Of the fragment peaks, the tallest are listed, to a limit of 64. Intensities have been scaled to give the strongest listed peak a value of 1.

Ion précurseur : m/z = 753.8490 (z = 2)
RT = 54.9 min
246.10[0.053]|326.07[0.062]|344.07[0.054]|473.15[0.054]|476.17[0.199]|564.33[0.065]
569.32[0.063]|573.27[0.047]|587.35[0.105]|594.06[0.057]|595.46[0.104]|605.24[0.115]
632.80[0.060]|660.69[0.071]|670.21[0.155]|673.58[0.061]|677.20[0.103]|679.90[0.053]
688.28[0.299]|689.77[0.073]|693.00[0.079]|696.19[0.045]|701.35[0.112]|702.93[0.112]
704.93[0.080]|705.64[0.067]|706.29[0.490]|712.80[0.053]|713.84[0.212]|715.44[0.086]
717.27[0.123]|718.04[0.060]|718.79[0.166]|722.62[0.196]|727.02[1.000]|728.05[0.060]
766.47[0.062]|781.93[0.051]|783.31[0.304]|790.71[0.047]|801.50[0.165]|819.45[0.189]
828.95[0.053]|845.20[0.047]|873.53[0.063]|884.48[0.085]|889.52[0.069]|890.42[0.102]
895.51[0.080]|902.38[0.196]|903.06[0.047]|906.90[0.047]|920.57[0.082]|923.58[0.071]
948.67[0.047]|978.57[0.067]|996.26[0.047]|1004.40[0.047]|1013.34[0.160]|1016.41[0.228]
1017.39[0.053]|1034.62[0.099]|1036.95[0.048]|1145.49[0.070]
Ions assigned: 246.10 (y2+), 326.07 (b3-H2O+), 344.07 (b3+), 473.15 (b4+), 476.17 (y4+), 569.32 (b5-H2O+), 587.35 (b5+ or y5-H2O+), 605.24 (y5+), 670.21 (b6-H2O+), 688.28 (b6+), 706.29 (y6+), 783.31 (b7-H2O+), 801.50 (b7+ or y7-H2O+), 819.45 (y7+), 884.48 (b8-H2O+), 902.38 (b8+), 920.57 (y8+), 1013.34 (b9-H2O+), 1016.41 (y9-H2O+), 1034.62 (y9+), 1145.49 (y10-H2O+)
Sequence: [Formyl]-DSLENTLTETEAR
Certainty: 70%
Also possible: DS[Formyl]LENTLTETEAR 20%
Neutral mass: 1505.683 Da

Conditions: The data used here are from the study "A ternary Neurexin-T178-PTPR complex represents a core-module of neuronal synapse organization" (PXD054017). The study covers Mus musculus and Rattus norvegicus. Sample conditions: material: brain membrane fraction; treatment: affinity purification with anti-GBRA1; method: Orbitrap Elite, CID top10. Digestion of the proteins employed trypsin. Fragments were measured at unit resolution, so match them within 0.5 m/z.